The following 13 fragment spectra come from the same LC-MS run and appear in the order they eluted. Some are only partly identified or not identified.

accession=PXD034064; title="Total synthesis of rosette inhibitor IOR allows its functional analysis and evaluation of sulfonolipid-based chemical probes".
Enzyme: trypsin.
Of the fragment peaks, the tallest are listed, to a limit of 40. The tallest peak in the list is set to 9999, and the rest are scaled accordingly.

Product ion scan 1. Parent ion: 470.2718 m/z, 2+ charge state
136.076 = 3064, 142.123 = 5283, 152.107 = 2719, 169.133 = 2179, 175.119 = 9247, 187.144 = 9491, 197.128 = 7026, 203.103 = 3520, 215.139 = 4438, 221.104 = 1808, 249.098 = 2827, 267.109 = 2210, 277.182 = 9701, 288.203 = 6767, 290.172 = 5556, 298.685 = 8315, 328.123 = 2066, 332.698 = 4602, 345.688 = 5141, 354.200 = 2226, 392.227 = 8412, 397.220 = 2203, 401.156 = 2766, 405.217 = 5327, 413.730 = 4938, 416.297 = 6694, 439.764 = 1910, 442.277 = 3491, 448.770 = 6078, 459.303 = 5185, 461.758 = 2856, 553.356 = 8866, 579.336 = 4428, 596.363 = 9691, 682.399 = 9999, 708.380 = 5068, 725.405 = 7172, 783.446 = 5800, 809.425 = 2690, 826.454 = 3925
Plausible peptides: {"LTEHK[Carbamyl]LR": "90%"}
Peak annotations: 596.363 y(4), 187.144 a(2), 175.119 y(1), 298.685 y(4)^2, 725.405 y(5), 197.128 b(2)-H2O, 288.203 y(2), 290.172 y(4)-NH3^2, 405.217 y(6)-NH3^2, 459.303 y(3), 708.380 y(5)-NH3, 413.730 y(6)^2, 215.139 b(2), 579.336 y(4)-NH3, 826.454 y(6), 442.277 y(3)-NH3, 461.758 precursor-NH3^2, 249.098 internal-EH-H2O, 809.425 y(6)-NH3, 354.200 y(5)-H2O^2, 267.109 internal-EH

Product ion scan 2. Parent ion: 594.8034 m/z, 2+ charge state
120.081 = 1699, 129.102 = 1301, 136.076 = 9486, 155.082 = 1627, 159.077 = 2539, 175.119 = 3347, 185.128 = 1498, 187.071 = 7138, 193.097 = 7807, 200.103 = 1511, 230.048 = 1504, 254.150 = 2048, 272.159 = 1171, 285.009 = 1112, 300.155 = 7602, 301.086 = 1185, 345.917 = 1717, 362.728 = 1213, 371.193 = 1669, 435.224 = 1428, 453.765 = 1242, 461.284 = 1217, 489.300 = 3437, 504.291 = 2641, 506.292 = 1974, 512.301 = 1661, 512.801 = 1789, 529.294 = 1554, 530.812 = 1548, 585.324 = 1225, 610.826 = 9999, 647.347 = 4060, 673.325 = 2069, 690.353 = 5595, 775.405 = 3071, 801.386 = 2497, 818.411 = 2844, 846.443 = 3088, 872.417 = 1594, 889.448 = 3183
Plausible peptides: {"DALAQGEGTK[Carbamyl]R": "85%"}
Peak annotations: 300.155 b(3), 187.071 b(2), 690.353 y(6), 175.119 y(1), 889.448 y(8), 818.411 y(7), 504.291 y(4), 159.077 a(2), 801.386 y(7)-NH3, 673.325 y(6)-NH3, 371.193 b(4), 872.417 y(8)-NH3, 272.159 a(3)

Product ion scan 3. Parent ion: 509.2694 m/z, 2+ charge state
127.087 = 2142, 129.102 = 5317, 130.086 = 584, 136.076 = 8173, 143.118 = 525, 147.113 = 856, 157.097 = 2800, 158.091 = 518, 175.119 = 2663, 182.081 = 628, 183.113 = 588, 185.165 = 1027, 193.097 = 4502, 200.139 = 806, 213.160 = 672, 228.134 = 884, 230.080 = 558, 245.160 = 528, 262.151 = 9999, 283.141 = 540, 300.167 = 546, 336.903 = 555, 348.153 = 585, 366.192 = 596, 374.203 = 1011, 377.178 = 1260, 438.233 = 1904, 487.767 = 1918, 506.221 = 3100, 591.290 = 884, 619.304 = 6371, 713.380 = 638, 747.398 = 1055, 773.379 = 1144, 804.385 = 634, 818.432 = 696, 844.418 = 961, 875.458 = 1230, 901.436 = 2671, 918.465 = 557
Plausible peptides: unknown

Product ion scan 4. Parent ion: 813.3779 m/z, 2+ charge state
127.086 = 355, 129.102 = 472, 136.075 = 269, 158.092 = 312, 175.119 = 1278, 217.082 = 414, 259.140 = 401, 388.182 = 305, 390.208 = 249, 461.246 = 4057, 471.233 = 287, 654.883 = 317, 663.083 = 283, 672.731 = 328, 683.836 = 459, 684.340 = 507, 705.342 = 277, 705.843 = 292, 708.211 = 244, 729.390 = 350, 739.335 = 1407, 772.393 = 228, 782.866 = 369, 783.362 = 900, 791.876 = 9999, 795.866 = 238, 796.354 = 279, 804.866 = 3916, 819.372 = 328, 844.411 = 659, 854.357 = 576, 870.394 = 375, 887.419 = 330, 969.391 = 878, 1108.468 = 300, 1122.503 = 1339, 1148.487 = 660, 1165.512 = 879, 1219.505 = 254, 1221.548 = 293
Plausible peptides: {"SEK[Carbamyl]LRDDYDANTR": "90%"}
Peak annotations: 461.246 y(4), 804.866 precursor-NH3^2, 739.335 y(6), 175.119 y(1), 1165.512 b(9), 969.391 y(8), 1148.487 b(9)-NH3, 854.357 y(7), 217.082 b(2), 259.140 y(2)-NH3, 870.394 b(7)-NH3, 887.419 b(7), 158.092 y(1)-NH3, 388.182 b(3), 1108.468 y(9)-NH3, 1221.548 y(10)-NH3, 705.843 y(11)^2 13C, 705.342 y(11)^2, 136.075 imm. Y, 390.208 y(3), 772.393 b(6)

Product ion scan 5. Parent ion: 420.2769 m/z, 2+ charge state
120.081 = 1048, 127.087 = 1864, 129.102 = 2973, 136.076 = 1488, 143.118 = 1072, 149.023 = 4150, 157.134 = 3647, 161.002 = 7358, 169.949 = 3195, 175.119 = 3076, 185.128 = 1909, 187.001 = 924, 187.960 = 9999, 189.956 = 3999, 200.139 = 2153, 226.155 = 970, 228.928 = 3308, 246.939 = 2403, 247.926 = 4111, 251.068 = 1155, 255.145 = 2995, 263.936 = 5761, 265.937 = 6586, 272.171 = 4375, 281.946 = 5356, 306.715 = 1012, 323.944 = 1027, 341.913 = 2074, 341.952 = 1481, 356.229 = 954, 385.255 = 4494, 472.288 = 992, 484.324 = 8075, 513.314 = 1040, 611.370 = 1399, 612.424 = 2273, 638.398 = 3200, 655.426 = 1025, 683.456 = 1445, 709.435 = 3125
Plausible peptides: {"LAK[Carbamyl]VIPR": "90%"}
Peak annotations: 484.324 y(4), 385.255 y(3), 272.171 y(2), 157.134 a(2), 638.398 y(5)-NH3, 709.435 y(6)-NH3, 175.119 y(1), 255.145 y(2)-NH3, 185.128 b(2), 655.426 y(5), 356.229 b(3)

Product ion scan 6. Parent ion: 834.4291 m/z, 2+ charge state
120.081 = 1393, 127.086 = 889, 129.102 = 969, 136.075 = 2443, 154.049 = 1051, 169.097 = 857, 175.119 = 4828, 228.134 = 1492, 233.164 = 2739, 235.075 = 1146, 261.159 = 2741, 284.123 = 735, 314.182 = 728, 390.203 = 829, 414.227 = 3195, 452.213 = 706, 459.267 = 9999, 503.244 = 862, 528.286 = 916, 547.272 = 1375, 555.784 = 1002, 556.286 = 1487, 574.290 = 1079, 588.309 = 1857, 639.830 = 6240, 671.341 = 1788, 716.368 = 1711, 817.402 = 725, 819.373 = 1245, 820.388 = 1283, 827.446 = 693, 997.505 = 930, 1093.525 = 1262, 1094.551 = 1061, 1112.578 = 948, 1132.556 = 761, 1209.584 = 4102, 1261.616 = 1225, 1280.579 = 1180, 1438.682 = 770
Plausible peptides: {"IFEPAPADRPN[Deamidated]GAVGR": "99%"}
Peak annotations: 459.267 y(5), 639.830 y(13)^2, 175.119 y(1), 1209.584 b(11), 414.227 y(8)^2, 261.159 b(2), 233.164 a(2), 671.341 y(7), 228.134 internal-GAV, 120.081 imm. F, 547.272 y(11)-NH3^2, 1261.616 y(13)-NH3, 574.290 y(6), 1094.551 b(10), 555.784 y(11)^2, 997.505 b(9), 169.097 internal-PA, 390.203 b(3), 284.123 internal-PAD, 314.182 y(3)-NH3, 452.213 internal-PAPAD, 827.446 y(8)

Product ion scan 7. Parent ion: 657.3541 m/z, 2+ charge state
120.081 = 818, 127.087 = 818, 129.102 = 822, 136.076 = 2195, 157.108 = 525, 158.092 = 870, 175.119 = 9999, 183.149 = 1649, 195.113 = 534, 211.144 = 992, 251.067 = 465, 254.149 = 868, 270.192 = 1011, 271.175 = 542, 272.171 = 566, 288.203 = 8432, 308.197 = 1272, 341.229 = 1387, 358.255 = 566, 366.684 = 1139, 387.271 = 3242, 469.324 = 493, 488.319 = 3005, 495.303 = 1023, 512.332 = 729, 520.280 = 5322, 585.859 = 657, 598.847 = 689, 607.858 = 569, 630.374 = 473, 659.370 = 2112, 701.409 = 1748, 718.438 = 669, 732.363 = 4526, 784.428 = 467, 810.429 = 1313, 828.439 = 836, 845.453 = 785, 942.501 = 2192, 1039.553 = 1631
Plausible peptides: {"GTLPPLPASSSGAR as its M+3 isotope": "75%"}
Peak annotations: 175.119 y(1), 520.280 y(11)^2, 732.363 y(8), 942.501 y(10), 183.149 internal-LP-CO, 1039.553 y(11), 308.197 internal-LPP, 366.684 y(8)^2, 211.144 internal-LP, 158.092 y(1)-NH3, 254.149 b(3)-H2O, 845.453 y(9), 195.113 internal-PP, 157.108 y(1)-H2O

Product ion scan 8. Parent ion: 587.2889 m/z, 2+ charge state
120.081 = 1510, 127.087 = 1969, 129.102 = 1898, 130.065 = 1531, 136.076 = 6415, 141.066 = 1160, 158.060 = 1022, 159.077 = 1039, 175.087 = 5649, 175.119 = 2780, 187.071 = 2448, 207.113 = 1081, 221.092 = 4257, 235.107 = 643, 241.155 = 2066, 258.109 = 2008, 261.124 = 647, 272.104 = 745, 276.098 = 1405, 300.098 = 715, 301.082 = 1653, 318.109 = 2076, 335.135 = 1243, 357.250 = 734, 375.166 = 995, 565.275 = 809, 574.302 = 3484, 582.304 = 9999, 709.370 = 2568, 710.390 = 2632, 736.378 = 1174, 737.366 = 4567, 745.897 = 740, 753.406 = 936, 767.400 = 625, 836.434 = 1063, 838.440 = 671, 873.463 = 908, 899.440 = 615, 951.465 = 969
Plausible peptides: {"ADAYK[Carbamyl]PYFR": "90%"}
Peak annotations: 582.304 y(4), 136.076 imm. Y, 175.119 y(1), 187.071 b(2), 258.109 b(3), 120.081 imm. F, 736.378 y(5)-NH3, 159.077 a(2), 753.406 y(5), 565.275 y(4)-NH3, 899.440 y(6)-NH3

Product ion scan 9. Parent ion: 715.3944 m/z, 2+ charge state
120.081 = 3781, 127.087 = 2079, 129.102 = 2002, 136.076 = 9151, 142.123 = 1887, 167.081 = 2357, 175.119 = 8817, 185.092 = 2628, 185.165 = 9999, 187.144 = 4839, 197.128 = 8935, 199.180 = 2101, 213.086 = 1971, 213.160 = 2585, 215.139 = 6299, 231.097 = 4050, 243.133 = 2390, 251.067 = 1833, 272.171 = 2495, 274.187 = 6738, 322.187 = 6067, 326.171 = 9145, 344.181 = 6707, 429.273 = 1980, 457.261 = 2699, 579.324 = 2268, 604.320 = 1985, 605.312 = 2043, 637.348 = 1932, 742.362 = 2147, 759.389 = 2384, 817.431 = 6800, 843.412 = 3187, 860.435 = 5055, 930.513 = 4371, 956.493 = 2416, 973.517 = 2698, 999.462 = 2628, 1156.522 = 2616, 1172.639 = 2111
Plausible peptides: {"LTELLTHK[Carbamyl]EFR": "50%"}
Peak annotations: 326.171 b(3)-H2O, 197.128 b(2)-H2O, 175.119 y(1), 344.181 b(3), 215.139 b(2), 322.187 y(2), 860.435 y(6), 187.144 a(2), 231.097 internal-TE, 120.081 imm. F, 843.412 y(6)-NH3, 457.261 b(4), 973.517 y(7), 956.493 y(7)-NH3, 243.133 internal-EL, 759.389 y(5), 742.362 y(5)-NH3, 604.320 y(4)-H2O, 429.273 a(4), 213.086 internal-TE-H2O

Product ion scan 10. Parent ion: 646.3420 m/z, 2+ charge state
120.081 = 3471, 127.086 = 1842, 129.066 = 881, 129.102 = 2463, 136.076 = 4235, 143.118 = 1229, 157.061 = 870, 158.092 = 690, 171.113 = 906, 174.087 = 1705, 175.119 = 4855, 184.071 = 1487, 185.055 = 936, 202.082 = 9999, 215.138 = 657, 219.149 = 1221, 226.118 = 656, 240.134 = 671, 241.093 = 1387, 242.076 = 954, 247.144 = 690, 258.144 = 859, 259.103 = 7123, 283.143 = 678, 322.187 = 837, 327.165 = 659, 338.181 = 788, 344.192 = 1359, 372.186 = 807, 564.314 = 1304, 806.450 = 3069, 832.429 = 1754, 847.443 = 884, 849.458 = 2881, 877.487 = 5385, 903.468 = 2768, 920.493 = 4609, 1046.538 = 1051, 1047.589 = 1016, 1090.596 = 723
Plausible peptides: {"NSGIAGGK[Carbamyl]FLER": "85%"}
Peak annotations: 202.082 b(2), 259.103 b(3), 175.119 y(1), 920.493 y(8), 120.081 imm. F, 849.458 y(7), 903.468 y(8)-NH3, 832.429 y(7)-NH3, 174.087 a(2), 184.071 b(2)-H2O, 241.093 b(3)-H2O, 344.192 a(4), 564.314 y(4), 143.118 internal-GI-CO, 242.076 b(3)-NH3, 185.055 b(2)-NH3, 171.113 internal-GI, 129.066 internal-AG, 258.144 internal-SGI, 372.186 b(4), 1090.596 y(10), 158.092 y(1)-NH3, 240.134 internal-SGI-H2O

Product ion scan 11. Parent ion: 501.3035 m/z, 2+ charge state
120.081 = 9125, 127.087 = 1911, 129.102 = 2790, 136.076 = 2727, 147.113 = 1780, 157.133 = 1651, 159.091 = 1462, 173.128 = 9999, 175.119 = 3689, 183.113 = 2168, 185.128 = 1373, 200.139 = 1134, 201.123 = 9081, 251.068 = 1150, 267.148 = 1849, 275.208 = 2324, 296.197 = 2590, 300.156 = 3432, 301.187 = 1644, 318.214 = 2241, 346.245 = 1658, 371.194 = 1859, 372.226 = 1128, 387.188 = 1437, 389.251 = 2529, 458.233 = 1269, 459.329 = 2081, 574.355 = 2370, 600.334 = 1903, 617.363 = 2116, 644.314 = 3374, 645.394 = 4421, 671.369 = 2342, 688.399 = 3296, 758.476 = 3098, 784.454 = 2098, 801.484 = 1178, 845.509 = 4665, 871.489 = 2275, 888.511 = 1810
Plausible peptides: {"ISLADLAK[Carbamyl]K": "90%"}
Peak annotations: 173.128 a(2), 201.123 b(2), 300.156 internal-LAD, 688.399 y(6), 129.102 y(1)-H2O, 296.197 b(3)-H2O, 389.251 y(3), 671.369 y(6)-NH3, 871.489 y(8)-NH3, 318.214 y(2), 183.113 b(2)-H2O, 617.363 y(5), 784.454 y(7)-NH3, 600.334 y(5)-NH3, 371.194 internal-ADLA, 888.511 y(8), 147.113 y(1), 157.133 internal-LA-CO, 301.187 y(2)-NH3, 387.188 internal-SLAD, 185.128 internal-LA, 801.484 y(7), 372.226 y(3)-NH3

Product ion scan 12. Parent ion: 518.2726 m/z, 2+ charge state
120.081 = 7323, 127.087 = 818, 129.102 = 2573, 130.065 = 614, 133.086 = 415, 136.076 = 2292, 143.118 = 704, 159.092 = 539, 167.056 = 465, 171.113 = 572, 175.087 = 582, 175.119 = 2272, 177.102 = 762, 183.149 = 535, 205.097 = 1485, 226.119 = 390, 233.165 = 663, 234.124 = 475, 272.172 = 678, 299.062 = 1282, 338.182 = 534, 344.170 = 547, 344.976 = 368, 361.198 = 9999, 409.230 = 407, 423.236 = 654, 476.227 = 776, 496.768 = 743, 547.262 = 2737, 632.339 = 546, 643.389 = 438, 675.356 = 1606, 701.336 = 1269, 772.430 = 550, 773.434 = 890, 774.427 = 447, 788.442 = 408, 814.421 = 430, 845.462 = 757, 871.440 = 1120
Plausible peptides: no reliable match

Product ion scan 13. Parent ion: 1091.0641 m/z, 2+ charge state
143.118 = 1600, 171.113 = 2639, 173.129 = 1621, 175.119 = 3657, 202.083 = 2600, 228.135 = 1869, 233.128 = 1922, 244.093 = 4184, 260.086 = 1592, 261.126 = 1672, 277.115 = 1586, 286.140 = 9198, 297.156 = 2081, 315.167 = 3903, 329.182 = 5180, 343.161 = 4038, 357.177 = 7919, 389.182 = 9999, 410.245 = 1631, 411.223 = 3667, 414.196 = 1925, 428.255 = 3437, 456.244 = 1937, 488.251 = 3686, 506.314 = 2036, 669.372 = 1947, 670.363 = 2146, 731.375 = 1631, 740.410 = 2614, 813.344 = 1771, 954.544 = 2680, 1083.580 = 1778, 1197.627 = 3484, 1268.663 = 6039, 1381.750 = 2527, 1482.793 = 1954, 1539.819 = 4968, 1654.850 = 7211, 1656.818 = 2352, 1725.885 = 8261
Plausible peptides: {"LGDAVAN[Deamidated]GTIANETLAYFLAR": "90%"}
Peak annotations: 286.140 b(3), 1725.885 y(16), 357.177 b(4), 1654.850 y(15), 1268.663 y(11), 329.182 a(4), 1539.819 y(14), 244.093 internal-NE, 343.161 internal-GDAV, 175.119 y(1), 1197.627 y(10), 954.544 y(8), 171.113 b(2), 740.410 y(6), 1381.750 y(12), 506.314 y(4), 1482.793 y(13), 669.372 y(5), 456.244 b(5), 1083.580 y(9), 143.118 a(2)